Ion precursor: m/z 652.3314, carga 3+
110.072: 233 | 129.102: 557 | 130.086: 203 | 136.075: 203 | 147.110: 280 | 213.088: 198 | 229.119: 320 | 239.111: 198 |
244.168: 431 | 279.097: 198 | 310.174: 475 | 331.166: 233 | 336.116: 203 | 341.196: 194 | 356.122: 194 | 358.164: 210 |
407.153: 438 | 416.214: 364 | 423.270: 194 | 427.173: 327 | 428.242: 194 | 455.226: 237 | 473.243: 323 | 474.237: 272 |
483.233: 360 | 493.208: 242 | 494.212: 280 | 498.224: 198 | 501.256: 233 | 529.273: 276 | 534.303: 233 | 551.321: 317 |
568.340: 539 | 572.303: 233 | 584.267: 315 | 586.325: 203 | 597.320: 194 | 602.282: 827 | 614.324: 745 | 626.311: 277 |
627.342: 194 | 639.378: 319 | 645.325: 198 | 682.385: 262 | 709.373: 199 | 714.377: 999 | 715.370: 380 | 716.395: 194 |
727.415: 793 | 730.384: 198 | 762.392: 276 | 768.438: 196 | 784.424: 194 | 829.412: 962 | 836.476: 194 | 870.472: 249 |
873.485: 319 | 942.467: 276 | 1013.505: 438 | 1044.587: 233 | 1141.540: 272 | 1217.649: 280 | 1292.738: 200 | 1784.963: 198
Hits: {"VHTYLIGNDLDYGAIYK": 0.99}
Precursor error: -5.8 ppm; Bonds covered: 10 of 16; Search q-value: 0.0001; Precursor neutral mass: 1953.972 Da; Residues the ladder does not order: V1-L5, G13-I15
Peaks accounted for: 147.110 y1+ | 310.174 y2+ | 551.321 y5+ | 714.377 y6+ | 829.412 y7+ | 529.273 y9++ | 614.324 b5+ | 727.415 b6+ | 784.424 b7+ | 1013.505 b9+ | 129.102 y1-H2O+ | 130.086 y1-NH3+ | 483.233 b4-H2O+ | 336.116 int DYG | 407.153 int DYGA | 110.072 imm H | 136.075 imm Y

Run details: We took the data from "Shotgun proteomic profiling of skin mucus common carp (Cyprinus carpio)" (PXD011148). Species: Cyprinus carpio. Experimental condition: material: skin mucus; treatment: Ichthyophthirius multifiliis exposure by cohabitation; time: 1 day post-exposure; group: exposed 1 day. Digestion: trypsin. MS instrument: TripleTOF 5600.